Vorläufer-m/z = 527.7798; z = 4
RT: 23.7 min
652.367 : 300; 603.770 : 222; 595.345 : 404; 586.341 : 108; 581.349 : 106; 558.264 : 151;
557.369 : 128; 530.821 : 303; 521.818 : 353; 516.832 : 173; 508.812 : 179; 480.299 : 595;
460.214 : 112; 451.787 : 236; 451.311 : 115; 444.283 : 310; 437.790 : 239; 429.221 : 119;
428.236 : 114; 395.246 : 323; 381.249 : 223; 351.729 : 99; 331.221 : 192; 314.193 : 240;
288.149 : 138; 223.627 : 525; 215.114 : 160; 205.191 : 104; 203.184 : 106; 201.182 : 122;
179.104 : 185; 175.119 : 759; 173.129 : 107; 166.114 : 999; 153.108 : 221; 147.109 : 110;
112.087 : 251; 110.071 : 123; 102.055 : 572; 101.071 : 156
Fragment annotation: 175.12 (y1 +R); 331.22 (y2 +R); 166.11 (y2^2+); 223.63 (y3^2+ +N(deam)); 288.15 (y4^2+ +E); 460.21 (y7^2+ +NTE); 603.77 (y10^2+ +GTE); 351.73 (b3^2+ +(itraq8)-RLQ); 395.25 (b4^2+ +S); 451.79 (b5^2+ +I); 480.30 (b6^2+ +G); 530.82 (b7^2+ +T); 595.35 (b8^2+ +E); 652.37 (b9^2+ +N); 314.19 (y2-17); 428.24 (y3-18); 429.22 (y3-17); 215.11 (y3-17^2+); 558.26 (y4-17); 557.37 (b2-17); 521.82 (b7-18^2+); 586.34 (b8-18^2+); 101.07 (imm Q); 102.06 (imm E); 112.09 (imm R-17)
Leading candidate: (itraq8)-RLQSIGTENTEEN(deam)RR
Certainty: high
Modified residues: an iTRAQ 8-plex tag on the N-terminus and deamidation on N13 | Calculated mass: 2107.0925 Da | Intensity explained: 76% | Backbone bonds with an ion: 11 of 14 | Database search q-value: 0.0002 | Source protein: Fructose-bisphosphate aldolase (ALDOA, A0A8C2S6R2) | Stretches of unproven order: R1-Q3, T10-E11

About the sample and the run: Material from Capra hircus was analysed. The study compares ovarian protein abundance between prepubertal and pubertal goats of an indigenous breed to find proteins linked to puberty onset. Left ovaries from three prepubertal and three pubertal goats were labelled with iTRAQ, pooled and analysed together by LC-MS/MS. Ovarian proteins extracted, trypsin digested, iTRAQ labelled and pooled; Easy-nLC 1200 C18 nano-LC (60 min gradient) coupled to Orbitrap Exploris 480, nano-ESI positive, data-dependent acquisition with HCD. The sample: strain: Anhui white goat; material: ovary; itraq mix: prepubertal and pubertal ovaries. The protease here was trypsin.